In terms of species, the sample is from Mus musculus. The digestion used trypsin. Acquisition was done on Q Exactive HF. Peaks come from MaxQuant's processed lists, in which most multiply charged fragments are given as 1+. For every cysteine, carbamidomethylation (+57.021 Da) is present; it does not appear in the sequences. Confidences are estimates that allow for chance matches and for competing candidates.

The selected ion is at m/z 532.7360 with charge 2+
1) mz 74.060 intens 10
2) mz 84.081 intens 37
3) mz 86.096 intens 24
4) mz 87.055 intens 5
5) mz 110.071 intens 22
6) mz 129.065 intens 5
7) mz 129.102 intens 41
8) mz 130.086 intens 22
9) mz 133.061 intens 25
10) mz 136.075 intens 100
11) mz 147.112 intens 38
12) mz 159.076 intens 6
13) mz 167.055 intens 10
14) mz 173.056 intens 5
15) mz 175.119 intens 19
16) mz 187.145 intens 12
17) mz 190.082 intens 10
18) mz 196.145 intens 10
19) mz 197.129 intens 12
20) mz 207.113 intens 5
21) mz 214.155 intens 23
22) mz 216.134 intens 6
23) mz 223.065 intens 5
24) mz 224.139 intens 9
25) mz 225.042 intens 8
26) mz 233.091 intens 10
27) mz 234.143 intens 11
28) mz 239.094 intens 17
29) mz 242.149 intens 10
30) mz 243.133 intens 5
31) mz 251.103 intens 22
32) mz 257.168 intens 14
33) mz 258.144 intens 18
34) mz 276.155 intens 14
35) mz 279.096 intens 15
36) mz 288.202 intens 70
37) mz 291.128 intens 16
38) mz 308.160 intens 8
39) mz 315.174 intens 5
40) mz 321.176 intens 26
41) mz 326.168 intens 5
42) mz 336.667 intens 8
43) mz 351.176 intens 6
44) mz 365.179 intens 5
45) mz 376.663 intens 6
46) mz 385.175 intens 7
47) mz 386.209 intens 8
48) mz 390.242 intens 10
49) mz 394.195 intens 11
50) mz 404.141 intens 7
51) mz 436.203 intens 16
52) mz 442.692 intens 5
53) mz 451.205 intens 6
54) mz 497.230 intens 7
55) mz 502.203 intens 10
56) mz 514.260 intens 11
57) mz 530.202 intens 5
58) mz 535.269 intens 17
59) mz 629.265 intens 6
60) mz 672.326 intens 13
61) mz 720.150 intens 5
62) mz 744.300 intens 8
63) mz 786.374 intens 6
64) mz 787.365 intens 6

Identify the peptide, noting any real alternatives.
YDNHVDSSK, firm, 99%

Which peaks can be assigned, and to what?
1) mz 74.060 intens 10 ?
2) mz 84.081 intens 37 K-NH3 immonium
3) mz 86.096 intens 24 ?
4) mz 87.055 intens 5 N immonium
5) mz 110.071 intens 22 H immonium
6) mz 129.065 intens 5 ?
7) mz 129.102 intens 41 y1-H2O
8) mz 130.086 intens 22 y1-NH3
9) mz 133.061 intens 25 ?
10) mz 136.075 intens 100 Y immonium
11) mz 147.112 intens 38 y1
12) mz 159.076 intens 6 ?
13) mz 167.055 intens 10 ?
14) mz 173.056 intens 5 ?
15) mz 175.119 intens 19 ?
16) mz 187.145 intens 12 ?
17) mz 190.082 intens 10 ?
18) mz 196.145 intens 10 ?
19) mz 197.129 intens 12 ?
20) mz 207.113 intens 5 ?
21) mz 214.155 intens 23 ?
22) mz 216.134 intens 6 y2-H2O
23) mz 223.065 intens 5 ?
24) mz 224.139 intens 9 ?
25) mz 225.042 intens 8 ?
26) mz 233.091 intens 10 ?
27) mz 234.143 intens 11 y2
28) mz 239.094 intens 17 ?
29) mz 242.149 intens 10 ?
30) mz 243.133 intens 5 ?
31) mz 251.103 intens 22 a2
32) mz 257.168 intens 14 ?
33) mz 258.144 intens 18 ?
34) mz 276.155 intens 14 ?
35) mz 279.096 intens 15 b2
36) mz 288.202 intens 70 ?
37) mz 291.128 intens 16 ?
38) mz 308.160 intens 8 ?
39) mz 315.174 intens 5 ?
40) mz 321.176 intens 26 y3
41) mz 326.168 intens 5 ?
42) mz 336.667 intens 8 y6^2
43) mz 351.176 intens 6 int NHV
44) mz 365.179 intens 5 ?
45) mz 376.663 intens 6 ?
46) mz 385.175 intens 7 y7-NH3^2
47) mz 386.209 intens 8 ?
48) mz 390.242 intens 10 ?
49) mz 394.195 intens 11 ?
50) mz 404.141 intens 7 ?
51) mz 436.203 intens 16 y4
52) mz 442.692 intens 5 y8-NH3^2
53) mz 451.205 intens 6 y8^2
54) mz 497.230 intens 7 ?
55) mz 502.203 intens 10 a4
56) mz 514.260 intens 11 ?
57) mz 530.202 intens 5 b4
58) mz 535.269 intens 17 y5
59) mz 629.265 intens 6 b5
60) mz 672.326 intens 13 y6
61) mz 720.150 intens 5 ?
62) mz 744.300 intens 8 b6
63) mz 786.374 intens 6 y7
64) mz 787.365 intens 6 ?

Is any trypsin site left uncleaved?
No, none.

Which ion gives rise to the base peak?
At m/z 136.075: Y immonium, corresponding to the immonium ion of tyrosine.

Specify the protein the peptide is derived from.
Cingulin (Cgn, P59242), residues 235 to 243.

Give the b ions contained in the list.
b2, b4, b5 and b6.